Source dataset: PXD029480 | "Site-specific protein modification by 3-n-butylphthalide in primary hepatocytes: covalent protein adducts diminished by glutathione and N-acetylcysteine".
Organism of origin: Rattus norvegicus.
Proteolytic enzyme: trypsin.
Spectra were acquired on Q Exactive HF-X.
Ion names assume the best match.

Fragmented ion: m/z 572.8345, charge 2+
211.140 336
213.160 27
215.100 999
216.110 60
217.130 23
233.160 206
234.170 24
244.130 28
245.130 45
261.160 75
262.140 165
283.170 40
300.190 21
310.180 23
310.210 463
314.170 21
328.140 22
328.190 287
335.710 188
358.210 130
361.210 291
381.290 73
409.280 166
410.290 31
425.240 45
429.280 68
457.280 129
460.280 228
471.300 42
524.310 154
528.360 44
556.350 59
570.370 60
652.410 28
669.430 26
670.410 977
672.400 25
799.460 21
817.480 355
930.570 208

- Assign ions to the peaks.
  y2 = 262.140; y3 = 361.210; y4 = 460.280; y6 = 670.410; y6++ = 335.710; y7 = 817.480; y8 = 930.570; b2 = 215.100; b3 = 328.190; y2-H2O = 244.130; y6-H2O = 652.410; y7-H2O = 799.460; y8-NH3++ = 457.280; b3-H2O = 310.180; a3 = 300.190; int(VL) = 213.160; int(FP) = 245.130; int(LF) = 261.160; int(PLV) = 310.210; int(VVD) = 314.170; int(LFP) = 358.210; int(PLVV) = 409.280; int(LFPL) = 471.300; int(PLVVD) = 524.310

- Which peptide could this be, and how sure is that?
  DVLFPLVVDK, 99%